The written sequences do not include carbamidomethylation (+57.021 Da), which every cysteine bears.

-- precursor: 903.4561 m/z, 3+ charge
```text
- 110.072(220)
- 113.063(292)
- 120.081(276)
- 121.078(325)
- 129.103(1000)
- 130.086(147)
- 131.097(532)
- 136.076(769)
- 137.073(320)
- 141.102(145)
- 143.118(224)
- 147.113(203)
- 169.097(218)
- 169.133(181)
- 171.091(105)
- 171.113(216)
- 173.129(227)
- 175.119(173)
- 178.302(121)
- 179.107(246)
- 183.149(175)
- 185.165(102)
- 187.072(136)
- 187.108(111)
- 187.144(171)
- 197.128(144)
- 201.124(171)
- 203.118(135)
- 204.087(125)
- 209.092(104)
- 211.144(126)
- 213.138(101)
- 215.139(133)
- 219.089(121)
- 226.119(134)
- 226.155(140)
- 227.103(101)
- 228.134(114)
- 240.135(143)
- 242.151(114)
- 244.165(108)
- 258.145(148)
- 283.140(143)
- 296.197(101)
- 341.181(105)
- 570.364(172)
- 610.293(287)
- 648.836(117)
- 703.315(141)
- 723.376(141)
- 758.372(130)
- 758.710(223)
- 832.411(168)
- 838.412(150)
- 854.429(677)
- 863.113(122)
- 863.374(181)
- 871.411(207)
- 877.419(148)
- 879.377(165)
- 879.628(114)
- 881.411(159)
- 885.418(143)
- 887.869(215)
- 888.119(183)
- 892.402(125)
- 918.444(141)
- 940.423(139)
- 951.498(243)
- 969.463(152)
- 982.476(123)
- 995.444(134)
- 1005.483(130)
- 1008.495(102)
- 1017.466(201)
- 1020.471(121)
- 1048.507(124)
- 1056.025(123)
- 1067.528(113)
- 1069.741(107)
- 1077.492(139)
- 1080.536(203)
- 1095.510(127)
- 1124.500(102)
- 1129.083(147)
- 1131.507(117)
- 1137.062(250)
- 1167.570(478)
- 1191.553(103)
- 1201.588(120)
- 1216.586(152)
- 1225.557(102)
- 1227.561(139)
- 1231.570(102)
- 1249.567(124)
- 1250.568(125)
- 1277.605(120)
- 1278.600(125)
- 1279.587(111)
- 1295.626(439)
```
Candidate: none found

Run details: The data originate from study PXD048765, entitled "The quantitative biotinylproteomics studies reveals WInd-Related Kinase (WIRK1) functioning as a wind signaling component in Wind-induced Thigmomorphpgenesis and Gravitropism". This one is from Arabidopsis thaliana. Sample details: material: aerial parts; treatment: wind 4 m/s for 5 min; genotype: MKK2-TurboID transgenic. What were the spectra measured on? Orbitrap Fusion Lumos.